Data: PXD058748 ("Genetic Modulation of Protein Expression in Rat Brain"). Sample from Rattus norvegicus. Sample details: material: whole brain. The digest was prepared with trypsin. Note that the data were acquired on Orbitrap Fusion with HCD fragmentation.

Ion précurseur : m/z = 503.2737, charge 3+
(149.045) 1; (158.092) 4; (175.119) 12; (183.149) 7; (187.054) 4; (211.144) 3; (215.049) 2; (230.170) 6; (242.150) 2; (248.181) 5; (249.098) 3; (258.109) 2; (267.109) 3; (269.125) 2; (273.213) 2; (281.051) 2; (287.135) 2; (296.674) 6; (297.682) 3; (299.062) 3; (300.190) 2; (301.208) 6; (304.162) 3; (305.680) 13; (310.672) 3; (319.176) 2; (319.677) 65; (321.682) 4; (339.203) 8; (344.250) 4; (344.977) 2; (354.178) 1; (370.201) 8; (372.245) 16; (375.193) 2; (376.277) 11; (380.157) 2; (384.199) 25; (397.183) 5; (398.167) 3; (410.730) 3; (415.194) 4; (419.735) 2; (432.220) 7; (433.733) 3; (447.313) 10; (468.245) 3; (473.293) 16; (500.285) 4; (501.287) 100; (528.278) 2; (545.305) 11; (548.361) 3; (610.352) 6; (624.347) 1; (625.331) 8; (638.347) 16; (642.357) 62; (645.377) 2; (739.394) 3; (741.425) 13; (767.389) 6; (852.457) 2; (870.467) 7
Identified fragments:
175.119,y1 +R
304.162,y2 +E
432.220,y3 +Q
545.305,y4 +L
642.357,y5 +P
321.682,y5++
741.425,y6 +V
870.467,y7 +E
301.208,b1 +(tmt)-A
372.245,b2 +A
501.287,b3 +E
638.347,b4 +H
319.677,b4++
767.389,b5 +E
384.199,b5++
433.733,b6++ +V
158.092,y1-NH3
287.135,y2-NH3
415.194,y3-NH3
528.278,y4-NH3
624.347,y5-H2O
625.331,y5-NH3
852.457,y7-H2O
310.672,b4-H2O++
375.193,b5-H2O++
273.213,a1
344.250,a2
473.293,a3
610.352,a4
739.394,a5
183.149,internal PL-CO
211.144,internal PL
242.150,internal LQ
249.098,internal EH-H2O
258.109,internal QE
267.109,internal EH
339.203,internal PLQ
468.245,internal PLQE
230.170,whole tag
ID: (tmt)-AAEHEVPLQER (confidence 0.99)
Modified residues: a TMT 6/10/11-plex tag on the N-terminus
Molecular formula: C62[13C]4H107N18[15N]O21
Monoisotopic mass: 1506.7993 Da
Bonds covered: 10 of 10
Taxon: Rattus norvegicus
Precursor neutral mass: 1506.799 Da
Order not shown by the fragments: none